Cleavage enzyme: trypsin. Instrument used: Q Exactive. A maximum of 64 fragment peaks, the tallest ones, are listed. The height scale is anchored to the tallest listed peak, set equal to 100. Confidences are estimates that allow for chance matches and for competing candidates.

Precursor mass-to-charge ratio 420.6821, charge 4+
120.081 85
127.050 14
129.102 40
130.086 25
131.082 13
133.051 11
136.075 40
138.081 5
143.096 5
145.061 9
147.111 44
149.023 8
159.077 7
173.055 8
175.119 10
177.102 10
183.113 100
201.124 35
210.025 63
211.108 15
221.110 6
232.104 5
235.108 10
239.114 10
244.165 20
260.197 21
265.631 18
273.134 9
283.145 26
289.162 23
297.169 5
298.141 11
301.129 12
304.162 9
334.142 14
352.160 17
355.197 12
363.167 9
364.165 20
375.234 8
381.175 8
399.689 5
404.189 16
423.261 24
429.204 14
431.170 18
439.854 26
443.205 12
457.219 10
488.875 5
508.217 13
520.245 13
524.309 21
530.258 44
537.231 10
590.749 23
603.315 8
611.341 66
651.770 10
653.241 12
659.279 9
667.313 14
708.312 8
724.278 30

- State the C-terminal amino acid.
  It is lysine (K).

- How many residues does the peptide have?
  A total of 15 residues.

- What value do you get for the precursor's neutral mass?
  Subtract 1.00728 from the m/z and multiply the result by 4: 1678.699 Da.

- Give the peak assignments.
  Imm-F 120.081; y1 147.111; Imm-Y 136.075; y1-18 129.102; y6 724.278; y11(3+) 439.854; y1-17 130.086; y10(2+) 590.749; y3 364.165; y7(2+) 431.170; a2 131.082; y5 653.241; int(HYGV) 457.219; y11(2+) 659.279; b4 363.167; b2 159.077; y12(3+) 488.875

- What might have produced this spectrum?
  ASGFHYGVHAC(+57.02)EGC(+57.02)K, 99%

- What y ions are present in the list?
  y1, y3, y5, y6, y7, y10, y11 and y12.

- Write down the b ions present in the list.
  b2 and b4.

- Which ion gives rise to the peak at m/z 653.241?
  It is y5 at m/z 653.241: the last 5 residues (CEGCK), charge 1+.

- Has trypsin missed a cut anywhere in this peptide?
  None.